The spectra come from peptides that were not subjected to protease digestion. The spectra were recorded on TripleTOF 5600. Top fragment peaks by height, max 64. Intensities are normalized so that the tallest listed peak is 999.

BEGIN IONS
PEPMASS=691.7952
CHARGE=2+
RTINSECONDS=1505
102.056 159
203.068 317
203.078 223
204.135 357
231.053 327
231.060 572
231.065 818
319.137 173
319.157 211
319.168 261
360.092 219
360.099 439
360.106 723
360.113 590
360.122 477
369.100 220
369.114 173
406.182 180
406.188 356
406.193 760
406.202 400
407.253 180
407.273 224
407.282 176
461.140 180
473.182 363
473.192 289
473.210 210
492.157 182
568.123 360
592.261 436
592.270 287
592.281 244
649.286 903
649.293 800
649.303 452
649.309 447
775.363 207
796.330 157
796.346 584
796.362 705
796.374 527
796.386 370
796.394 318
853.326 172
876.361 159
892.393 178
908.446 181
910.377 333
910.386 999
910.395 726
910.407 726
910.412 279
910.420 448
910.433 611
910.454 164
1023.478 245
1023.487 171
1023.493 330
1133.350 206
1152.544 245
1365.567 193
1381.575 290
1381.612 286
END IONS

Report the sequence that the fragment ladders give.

The precursor, m/z 691.7952 with charge state 2+, has neutral mass 1381.576 Da.

y series, read from the C-terminus, starting from water plus a proton (19.018):
y2 204.135: +185.117 = a gap, perhaps G + K
y3 319.157: +115.022 = D
y4 406.193: +87.036 = S
y5 592.270: +186.077 = W
y6 649.293: +57.023 = G
y7 796.362: +147.069 = F
y8 910.407: +114.045 = N
y9 1023.487: +113.080 = L/I
y10 1152.544: +129.057 = E
Step from the final y ion to the whole peptide (MH+): 230.04 = a gap consistent with D + D

b series read N-terminus first; origin at a proton (1.007):
b2 231.060: +230.053 = a gap consistent with D + D
b3 360.106: +129.046 = E
b4 473.192: +113.086 = L/I

That gives <230.053>ELNFGWSD<185.117>; these steps do not settle the rest. Any L could be I.

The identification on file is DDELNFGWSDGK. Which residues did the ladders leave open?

230.053 = DD (calculated 230.054)
185.117 = GK (calculated 185.116)
The whole peptide comes to 1381.579 Da, against 1381.576 measured.

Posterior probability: 99%
Marked peaks: 649.293 y6+; 406.193 y4+; 910.407 y8+; 360.106 b3+; 796.362 y7+; 231.060 b2+; 204.135 y2+; 203.068 a2+; 473.192 b4+; 592.270 y5+; 1152.544 y10+; 319.157 y3+; 892.393 y8-H2O+; 319.137 int. NFG; 1023.487 y9+; 102.056 imm. E